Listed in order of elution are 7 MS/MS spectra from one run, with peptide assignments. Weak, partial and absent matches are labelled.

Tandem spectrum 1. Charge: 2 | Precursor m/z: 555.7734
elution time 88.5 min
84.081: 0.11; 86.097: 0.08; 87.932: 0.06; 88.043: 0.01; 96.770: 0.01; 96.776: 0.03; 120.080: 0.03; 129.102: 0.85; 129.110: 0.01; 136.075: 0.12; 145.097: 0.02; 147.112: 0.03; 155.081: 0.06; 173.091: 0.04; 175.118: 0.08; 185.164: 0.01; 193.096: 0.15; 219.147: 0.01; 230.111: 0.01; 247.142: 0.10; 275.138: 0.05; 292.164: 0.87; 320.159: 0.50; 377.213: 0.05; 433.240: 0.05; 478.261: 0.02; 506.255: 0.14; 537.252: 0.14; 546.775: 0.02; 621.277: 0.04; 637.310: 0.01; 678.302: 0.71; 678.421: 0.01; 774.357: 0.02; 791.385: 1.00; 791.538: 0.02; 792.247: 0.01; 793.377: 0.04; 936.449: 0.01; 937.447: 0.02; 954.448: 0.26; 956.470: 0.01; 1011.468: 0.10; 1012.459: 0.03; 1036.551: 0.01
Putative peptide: (cam)-VYLGDETTR (65%)
Annotation:
ion	m/z
imm. L/I	86.097
a1	129.102
imm. Y	136.075
y1	175.118
a2	292.164
b2	320.159
y3	377.213
b3	433.240
y4	506.255
y5	621.277
y6	678.302
y7-NH3	774.357
y7	791.385
y8	954.448

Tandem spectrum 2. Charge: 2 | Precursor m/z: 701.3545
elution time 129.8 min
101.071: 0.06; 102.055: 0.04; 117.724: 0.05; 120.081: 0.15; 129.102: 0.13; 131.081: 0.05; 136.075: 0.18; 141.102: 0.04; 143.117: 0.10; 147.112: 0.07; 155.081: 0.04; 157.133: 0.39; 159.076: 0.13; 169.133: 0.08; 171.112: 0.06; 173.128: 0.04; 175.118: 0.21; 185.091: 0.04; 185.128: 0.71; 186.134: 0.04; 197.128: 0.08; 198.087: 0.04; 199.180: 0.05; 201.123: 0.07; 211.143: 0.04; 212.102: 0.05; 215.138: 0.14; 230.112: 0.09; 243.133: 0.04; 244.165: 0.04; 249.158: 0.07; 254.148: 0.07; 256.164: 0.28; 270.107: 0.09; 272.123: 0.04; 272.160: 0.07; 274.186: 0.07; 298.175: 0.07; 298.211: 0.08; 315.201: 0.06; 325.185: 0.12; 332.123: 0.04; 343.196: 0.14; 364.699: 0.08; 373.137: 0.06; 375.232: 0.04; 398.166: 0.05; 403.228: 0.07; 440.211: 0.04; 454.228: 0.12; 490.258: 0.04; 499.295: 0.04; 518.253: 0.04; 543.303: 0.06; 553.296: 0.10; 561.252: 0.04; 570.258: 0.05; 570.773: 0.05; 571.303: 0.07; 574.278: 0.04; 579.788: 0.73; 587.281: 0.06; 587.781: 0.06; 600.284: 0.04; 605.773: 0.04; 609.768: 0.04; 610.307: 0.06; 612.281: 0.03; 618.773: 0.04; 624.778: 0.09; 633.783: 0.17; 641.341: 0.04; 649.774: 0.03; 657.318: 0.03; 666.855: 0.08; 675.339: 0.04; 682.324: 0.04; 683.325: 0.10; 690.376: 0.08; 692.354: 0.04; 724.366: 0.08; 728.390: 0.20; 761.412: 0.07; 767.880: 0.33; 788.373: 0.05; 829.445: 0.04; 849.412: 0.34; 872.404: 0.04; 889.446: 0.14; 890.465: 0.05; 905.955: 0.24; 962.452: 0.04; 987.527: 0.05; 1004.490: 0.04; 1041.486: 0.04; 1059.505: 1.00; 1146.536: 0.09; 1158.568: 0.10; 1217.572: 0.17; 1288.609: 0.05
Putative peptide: ELPGDQASIDLSR with an M+1 precursor (99%)
Annotation:
ion	m/z
imm. Q	101.071
a1	102.055
y1	175.118
a2	215.138
b2	243.133
y3	375.232
y4	490.258
y11++	579.788
y6	690.376
y7	761.412
y9	1004.490
y11	1158.568

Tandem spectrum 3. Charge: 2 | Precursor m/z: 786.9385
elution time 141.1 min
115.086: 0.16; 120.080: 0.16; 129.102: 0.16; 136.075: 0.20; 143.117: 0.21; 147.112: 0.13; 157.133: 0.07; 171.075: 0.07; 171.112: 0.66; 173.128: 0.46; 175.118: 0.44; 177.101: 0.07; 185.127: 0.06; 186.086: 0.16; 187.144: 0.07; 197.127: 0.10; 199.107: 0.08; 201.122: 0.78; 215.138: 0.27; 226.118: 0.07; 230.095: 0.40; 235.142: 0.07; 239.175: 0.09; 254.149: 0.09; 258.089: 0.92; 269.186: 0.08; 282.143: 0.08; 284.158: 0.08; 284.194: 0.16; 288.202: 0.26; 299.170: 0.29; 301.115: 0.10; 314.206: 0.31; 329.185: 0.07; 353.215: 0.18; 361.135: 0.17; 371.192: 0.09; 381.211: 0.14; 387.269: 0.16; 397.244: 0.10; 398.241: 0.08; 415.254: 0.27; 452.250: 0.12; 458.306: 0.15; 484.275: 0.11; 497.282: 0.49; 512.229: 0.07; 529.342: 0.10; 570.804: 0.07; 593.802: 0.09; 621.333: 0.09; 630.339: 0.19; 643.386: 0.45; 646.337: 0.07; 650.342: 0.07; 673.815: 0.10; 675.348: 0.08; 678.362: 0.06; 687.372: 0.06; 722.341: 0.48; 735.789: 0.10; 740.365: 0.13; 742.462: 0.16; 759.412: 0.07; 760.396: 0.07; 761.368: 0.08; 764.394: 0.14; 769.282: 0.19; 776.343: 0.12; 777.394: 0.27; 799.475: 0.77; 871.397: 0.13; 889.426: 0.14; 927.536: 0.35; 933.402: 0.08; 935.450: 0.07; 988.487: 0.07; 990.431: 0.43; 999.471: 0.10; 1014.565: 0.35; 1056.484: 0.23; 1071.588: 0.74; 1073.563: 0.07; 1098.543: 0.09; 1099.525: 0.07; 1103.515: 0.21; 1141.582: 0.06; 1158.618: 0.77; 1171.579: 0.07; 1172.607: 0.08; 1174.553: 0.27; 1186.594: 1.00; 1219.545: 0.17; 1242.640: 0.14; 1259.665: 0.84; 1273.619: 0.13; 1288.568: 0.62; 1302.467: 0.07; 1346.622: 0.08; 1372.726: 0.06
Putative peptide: SLITSGSQGVNAAVIR (99%)
Annotation:
ion	m/z
int AV-CO	143.117
int AV	171.112
a2	173.128
y1	175.118
int QG	186.086
int IT-CO	187.144
int IT-H2O	197.127
b2	201.122
int IT	215.138
int AVI	284.194
y2	288.202
b3	314.206
y3	387.269
b4-H2O	397.244
b4	415.254
y4	458.306
b5-H2O	484.275
y5	529.342
y12-H2O++	570.804
y13-H2O++	621.333
y13++	630.339
y6	643.386
b7	646.337
y14-NH3++	678.362
y8	799.475
y9	927.536
y10	1014.565
y11	1071.588
b12-NH3	1098.543
y12-NH3	1141.582
y12	1158.618
b13	1186.594
y13-NH3	1242.640
y13	1259.665

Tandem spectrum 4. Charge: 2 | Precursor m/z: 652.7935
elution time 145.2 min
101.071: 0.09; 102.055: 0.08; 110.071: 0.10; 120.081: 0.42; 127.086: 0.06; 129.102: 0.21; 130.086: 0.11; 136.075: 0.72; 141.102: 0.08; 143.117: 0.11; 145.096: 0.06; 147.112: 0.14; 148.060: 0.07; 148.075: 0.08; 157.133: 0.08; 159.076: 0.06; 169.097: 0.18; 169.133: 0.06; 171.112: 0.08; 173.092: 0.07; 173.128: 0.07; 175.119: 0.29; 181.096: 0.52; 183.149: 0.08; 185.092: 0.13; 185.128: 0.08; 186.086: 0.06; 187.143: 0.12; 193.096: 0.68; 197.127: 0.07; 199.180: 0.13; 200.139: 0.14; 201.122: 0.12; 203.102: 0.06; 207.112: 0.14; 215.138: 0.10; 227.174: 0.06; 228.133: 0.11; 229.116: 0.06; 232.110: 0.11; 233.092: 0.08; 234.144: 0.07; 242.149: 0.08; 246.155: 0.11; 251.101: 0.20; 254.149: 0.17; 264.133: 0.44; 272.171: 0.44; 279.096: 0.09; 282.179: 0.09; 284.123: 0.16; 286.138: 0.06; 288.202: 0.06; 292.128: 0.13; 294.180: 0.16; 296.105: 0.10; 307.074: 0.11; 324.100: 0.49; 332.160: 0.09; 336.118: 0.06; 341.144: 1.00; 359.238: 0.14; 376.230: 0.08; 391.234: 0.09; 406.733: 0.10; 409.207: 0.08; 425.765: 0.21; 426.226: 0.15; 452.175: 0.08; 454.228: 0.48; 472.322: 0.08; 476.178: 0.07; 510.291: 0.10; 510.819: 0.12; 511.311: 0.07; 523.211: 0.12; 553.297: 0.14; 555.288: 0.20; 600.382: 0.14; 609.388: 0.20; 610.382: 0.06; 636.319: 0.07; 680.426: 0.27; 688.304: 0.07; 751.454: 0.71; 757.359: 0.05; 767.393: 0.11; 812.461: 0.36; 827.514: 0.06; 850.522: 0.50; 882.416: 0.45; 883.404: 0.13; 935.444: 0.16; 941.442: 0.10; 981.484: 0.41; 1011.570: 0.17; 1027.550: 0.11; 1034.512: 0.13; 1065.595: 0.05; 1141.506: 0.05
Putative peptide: YC(cam)VN(deam)SASLDFK (95%)
Annotation:
ion	m/z
imm. F	120.081
y1-H2O	129.102
y1-NH3	130.086
imm. Y	136.075
y1	147.112
y2	294.180
a2	296.105
b2	324.100
y3	409.207
y7	767.393
y8	882.416
y9	981.484
y10	1141.506

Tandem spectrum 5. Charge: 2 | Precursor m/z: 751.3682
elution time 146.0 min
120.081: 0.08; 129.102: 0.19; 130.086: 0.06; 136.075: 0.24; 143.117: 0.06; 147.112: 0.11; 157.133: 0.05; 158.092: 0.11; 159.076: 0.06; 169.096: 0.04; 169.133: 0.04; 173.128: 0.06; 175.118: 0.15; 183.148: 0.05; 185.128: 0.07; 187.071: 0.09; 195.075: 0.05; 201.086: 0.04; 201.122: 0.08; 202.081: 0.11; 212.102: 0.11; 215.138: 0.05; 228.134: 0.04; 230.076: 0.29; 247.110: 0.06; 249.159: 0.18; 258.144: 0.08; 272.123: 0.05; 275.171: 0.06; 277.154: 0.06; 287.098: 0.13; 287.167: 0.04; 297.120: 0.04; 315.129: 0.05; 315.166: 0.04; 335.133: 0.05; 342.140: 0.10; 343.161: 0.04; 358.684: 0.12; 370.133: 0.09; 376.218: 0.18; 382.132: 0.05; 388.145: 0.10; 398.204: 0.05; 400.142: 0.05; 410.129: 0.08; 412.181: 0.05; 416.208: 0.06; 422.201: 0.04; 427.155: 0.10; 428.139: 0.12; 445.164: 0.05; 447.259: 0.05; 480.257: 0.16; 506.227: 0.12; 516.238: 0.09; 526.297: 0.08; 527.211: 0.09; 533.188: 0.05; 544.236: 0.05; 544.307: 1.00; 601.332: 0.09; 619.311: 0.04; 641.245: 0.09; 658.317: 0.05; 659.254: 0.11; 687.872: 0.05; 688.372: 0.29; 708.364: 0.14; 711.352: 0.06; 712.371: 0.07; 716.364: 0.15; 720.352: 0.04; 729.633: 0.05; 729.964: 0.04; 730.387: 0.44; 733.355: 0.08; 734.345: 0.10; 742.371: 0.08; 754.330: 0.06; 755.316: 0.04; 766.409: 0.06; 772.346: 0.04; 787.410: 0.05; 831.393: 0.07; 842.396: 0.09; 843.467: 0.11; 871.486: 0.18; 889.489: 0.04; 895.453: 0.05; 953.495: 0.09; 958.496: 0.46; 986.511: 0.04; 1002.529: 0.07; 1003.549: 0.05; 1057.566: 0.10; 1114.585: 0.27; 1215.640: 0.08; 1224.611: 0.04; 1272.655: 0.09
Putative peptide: (cam)-GDGTGVDIWPATQK (40%) or GD(cam)GTGVDIWPATQK (25%)
Too few site-determining ions to place the modification firmly.
Annotation for the leading candidate:
ion	m/z
y1-H2O	129.102
y1-NH3	130.086
y1	147.112
int GT	159.076
int PA	169.096
a2	202.081
b2	230.076
y2-NH3	258.144
int GVD	272.123
y2	275.171
b3	287.098
int GTGV	315.166
b4-H2O	370.133
y3	376.218
b4	388.145
int PATQ	398.204
b5-H2O	427.155
b5	445.164
y4	447.259
a6	516.238
y5-H2O	526.297
b6	544.236
y5	544.307
b7-H2O	641.245
y6-H2O	712.371
y6	730.387
b8-H2O	754.330
b8	772.346
y7	843.467
y8	958.496
y9	1057.566
y10	1114.585
y11	1215.640
y12	1272.655

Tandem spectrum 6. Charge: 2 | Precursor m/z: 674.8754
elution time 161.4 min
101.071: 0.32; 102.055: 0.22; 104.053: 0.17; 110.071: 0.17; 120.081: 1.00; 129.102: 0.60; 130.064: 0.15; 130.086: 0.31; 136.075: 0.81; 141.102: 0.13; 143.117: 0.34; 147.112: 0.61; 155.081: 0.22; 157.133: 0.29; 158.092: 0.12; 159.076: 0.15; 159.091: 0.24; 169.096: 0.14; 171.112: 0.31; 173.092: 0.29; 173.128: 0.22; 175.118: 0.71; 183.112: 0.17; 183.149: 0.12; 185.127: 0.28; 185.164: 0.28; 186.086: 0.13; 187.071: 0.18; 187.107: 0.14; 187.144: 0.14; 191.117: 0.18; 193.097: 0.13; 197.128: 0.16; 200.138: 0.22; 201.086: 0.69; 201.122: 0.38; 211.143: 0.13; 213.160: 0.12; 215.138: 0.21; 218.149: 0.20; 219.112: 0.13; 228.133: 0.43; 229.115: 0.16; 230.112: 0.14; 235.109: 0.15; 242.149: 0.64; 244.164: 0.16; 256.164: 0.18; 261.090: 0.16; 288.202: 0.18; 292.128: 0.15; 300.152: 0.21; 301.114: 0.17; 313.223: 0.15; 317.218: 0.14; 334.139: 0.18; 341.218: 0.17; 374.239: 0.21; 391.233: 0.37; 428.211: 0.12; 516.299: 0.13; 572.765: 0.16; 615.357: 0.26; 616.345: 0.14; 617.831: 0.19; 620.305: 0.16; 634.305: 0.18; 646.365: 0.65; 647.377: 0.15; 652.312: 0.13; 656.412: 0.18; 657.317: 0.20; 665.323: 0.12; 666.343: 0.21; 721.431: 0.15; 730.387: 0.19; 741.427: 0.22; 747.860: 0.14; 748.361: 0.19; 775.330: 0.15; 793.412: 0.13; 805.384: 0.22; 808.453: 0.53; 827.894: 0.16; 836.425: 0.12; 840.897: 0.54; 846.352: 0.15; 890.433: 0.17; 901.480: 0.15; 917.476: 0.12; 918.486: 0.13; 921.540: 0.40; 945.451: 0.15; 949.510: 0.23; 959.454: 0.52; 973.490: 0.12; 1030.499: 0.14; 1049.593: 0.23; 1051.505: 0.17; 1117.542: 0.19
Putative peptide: AEVQLSYAIGVAK (99%)
Annotation:
ion	m/z
imm. Q	101.071
imm. E	102.055
y1-H2O	129.102
y1-NH3	130.086
imm. Y	136.075
y1	147.112
a2	173.092
y2-H2O	200.138
b2	201.086
y2-NH3	201.122
y2	218.149
int GVA	228.133
int AIG	242.149
b3	300.152
y3	317.218
int VQL	341.218
y4	374.239
b4	428.211
y10-H2O++	516.299
y7	721.431
y8	808.453
y9	921.540
y10	1049.593

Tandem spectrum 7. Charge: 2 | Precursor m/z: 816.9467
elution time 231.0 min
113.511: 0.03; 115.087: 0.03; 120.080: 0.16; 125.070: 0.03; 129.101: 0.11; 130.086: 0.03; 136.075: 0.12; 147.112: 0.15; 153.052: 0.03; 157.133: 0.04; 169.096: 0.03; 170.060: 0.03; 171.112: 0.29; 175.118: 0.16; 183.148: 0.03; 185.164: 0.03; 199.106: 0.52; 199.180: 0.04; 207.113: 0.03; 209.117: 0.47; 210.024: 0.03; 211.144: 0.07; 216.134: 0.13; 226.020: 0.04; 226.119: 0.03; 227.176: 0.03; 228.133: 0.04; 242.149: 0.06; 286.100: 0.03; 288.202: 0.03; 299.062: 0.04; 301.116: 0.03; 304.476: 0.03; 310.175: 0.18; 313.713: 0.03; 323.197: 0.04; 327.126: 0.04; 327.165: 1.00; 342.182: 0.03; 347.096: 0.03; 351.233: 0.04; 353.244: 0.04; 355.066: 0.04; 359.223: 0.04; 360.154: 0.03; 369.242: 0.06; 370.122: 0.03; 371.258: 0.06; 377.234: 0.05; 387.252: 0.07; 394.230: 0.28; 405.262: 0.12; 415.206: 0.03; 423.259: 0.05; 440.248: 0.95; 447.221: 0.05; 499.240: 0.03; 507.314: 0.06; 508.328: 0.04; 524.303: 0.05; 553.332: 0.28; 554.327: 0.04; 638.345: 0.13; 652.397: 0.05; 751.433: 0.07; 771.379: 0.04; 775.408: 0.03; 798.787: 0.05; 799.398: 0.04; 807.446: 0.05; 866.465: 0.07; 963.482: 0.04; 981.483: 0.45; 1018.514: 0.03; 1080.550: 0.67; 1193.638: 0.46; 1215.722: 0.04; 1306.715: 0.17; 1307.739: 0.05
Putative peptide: (fo)-GIQLLVDDLNTLYK (90%)
Annotation:
ion	m/z
y1-H2O	129.101
y1-NH3	130.086
imm. Y	136.075
y1	147.112
a2	171.112
b2	199.106
int LL-CO	199.180
int LL	227.176
int LN	228.133
int IQ	242.149
y2	310.175
b3	327.165
y3	423.259
b4	440.248
y4	524.303
b5	553.332
y5	638.345
b6	652.397
y6	751.433
y7	866.465
y8-H2O	963.482
y8	981.483
y9	1080.550
y10	1193.638
y11	1306.715

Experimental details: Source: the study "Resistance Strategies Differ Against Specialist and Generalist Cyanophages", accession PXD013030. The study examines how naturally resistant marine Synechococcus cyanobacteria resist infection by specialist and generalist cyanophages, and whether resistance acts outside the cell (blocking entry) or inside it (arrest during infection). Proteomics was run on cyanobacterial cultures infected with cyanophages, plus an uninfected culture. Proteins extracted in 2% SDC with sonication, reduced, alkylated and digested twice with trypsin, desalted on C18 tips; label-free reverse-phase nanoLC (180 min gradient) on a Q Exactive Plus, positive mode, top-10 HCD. Sample conditions: organism: Synechococcus; treatment: cyanophage infection. Digested with trypsin. Fragment ions were generated by HCD.